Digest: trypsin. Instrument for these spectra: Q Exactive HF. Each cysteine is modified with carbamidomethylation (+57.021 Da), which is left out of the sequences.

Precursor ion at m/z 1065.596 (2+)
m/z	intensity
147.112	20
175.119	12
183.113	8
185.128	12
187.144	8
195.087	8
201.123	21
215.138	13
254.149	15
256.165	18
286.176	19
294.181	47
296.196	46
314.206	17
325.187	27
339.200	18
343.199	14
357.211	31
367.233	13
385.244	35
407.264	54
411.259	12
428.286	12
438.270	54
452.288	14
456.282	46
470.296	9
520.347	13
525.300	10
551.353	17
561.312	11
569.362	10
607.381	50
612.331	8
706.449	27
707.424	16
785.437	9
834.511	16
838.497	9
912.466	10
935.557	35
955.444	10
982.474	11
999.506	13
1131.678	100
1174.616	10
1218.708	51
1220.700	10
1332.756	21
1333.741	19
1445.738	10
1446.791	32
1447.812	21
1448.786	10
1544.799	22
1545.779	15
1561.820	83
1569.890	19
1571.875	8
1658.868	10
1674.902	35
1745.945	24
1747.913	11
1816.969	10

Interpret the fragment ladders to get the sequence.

The 2+ precursor ion, m/z 1065.596, has neutral mass 2129.177 Da.

For the y series, read from the C-terminus and start from water plus a proton (19.018):
y1 147.112: +128.094 = K
y2 294.181: +147.069 = F
y3 407.264: +113.083 = L/I
y4 520.347: +113.083 = L/I
y5 607.381: +87.034 = S
y6 706.449: +99.068 = V
y7 834.511: +128.062 = Q
y8 935.557: +101.046 = T
y10 1131.678: +196.121 = a mass that would fit P + V
y11 1218.708: +87.030 = S
y12 1332.756: +114.048 = N
y13 1446.791: +114.035 = N
y14 1561.820: +115.029 = D
y15 1674.902: +113.082 = L/I
y16 1745.945: +71.043 = A
y17 1816.969: +71.024 = A
Delta mass, final y ion to intact peptide (MH+): 313.22 = a stretch of undetermined residues

b ions in order from the N-terminus, measured from a proton (1.007):
b2 201.123: +200.116 = a mass that would fit L/I + S, or T + V
b3 314.206: +113.083 = L/I
b4 385.244: +71.038 = A
b5 456.282: +71.038 = A
b6 569.362: +113.080 = L/I
b(n) 999.506: +430.144 = a stretch of undetermined residues

Together the steps give [200.116 Da]LAALDNNS[196.121 Da]TQVSLLFK, with each open stretch written as its mass. L is written for L/I.

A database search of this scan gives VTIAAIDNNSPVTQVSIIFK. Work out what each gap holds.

200.116 = VT (calculated 200.116)
196.121 = PV (calculated 196.121)
Total: 2129.173 Da calculated, 2129.177 Da from the precursor.

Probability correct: 99%
Fragment assignments:
* 147.11 = y1
* 183.11 = b2-H2O
* 185.13 = int IA
* 187.14 = int TI-CO
* 201.12 = b2
* 215.14 = int TI
* 256.17 = int IAA
* 286.18 = int TIA
* 294.18 = y2
* 296.20 = b3-H2O
* 314.21 = b3
* 357.21 = int TIAA
* 367.23 = b4-H2O
* 385.24 = b4
* 407.26 = y3
* 428.29 = a5
* 438.27 = b5-H2O
* 456.28 = b5
* 520.35 = y4
* 525.30 = int PVTQV
* 551.35 = b6-H2O
* 569.36 = b6
* 607.38 = y5
* 612.33 = int PVTQVS
* 706.45 = y6
* 834.51 = y7
* 935.56 = y8
* 982.47 = b10-NH3
* 999.51 = b10
* 1131.68 = y10
* 1218.71 = y11
* 1332.76 = y12
* 1446.79 = y13
* 1544.80 = y14-NH3
* 1561.82 = y14
* 1674.90 = y15
* 1745.95 = y16
* 1816.97 = y17